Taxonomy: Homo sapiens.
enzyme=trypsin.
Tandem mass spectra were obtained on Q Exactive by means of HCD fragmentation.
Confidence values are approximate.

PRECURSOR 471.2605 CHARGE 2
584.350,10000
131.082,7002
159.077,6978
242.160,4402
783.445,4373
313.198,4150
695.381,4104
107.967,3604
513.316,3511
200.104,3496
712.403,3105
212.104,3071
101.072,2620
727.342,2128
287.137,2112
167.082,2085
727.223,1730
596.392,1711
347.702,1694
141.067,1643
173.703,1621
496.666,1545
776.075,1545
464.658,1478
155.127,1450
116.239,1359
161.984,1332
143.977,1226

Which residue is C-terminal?
Lysine, i.e. K.

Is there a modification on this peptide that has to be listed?
Yes. On the peptide: a heavy SILAC label on K10.

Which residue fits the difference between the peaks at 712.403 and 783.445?
Observed difference: 71.042. Matching residue: alanine (A). Residue mass: 71.037.

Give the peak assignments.
y6: 584.350
a2: 131.082
b2: 159.077
y2: 242.160
y8: 783.445
y3: 313.198
y7-NH3: 695.381
y5: 513.316
AQ internal: 200.104
y7: 712.403
b3-H2O: 212.104
Imm-Q: 101.072
SAQ internal: 287.137
y7-H2O^2: 347.702
b2-H2O: 141.067
y1: 155.127

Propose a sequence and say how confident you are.
ASAQASLASK(+8.01)
Confidence: confident

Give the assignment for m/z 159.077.
It is b2 at m/z 159.077: the first 2 residues (AS), charge 1+.